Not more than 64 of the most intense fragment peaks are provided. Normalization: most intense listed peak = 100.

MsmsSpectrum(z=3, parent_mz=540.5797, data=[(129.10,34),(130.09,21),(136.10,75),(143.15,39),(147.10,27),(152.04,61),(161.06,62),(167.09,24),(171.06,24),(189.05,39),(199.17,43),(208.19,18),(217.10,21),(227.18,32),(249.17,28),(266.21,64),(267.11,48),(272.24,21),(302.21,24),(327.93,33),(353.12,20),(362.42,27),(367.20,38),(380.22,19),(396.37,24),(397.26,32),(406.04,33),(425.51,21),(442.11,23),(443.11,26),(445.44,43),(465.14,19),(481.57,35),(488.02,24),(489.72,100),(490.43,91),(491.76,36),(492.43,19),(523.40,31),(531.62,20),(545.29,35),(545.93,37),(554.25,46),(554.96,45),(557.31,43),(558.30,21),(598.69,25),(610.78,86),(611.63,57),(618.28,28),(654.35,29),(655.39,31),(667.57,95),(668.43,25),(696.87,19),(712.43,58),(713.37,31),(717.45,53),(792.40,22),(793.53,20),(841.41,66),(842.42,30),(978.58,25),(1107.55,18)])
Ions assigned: y12-H3PO4++ at 667.57, a2 at 161.06, b2 at 189.05, b9++ at 491.76, y1-H2O at 129.10, b7++ or y7++ at 406.04, y6-H3PO4 at 655.39, b11++ at 618.28, y1 at 147.10, y9-H3PO4 at 978.58, b2-H2O at 171.06, b3 at 302.21, b7-H2O or y7-H2O at 792.40, y4-NH3 at 465.14, y10-H3PO4 at 1107.55
Interpretation: GMIIEHEGDRPAS(ph)K
Conf.: 0.99
Calculated monoisotopic mass: 1618.7175 Da | Mass error: -0.1 ppm | Matched intensity: 22% | Backbone bonds with an ion: 5 of 13 | Source protein: Sodium/calcium exchanger 1 (Slc8a1, P70414) | Location: 270-283 | Organism: Mus musculus

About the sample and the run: Species: Mus musculus. Source instrument: Orbitrap Fusion Lumos. Low-resolution MS/MS; allow 0.5 m/z on fragment masses.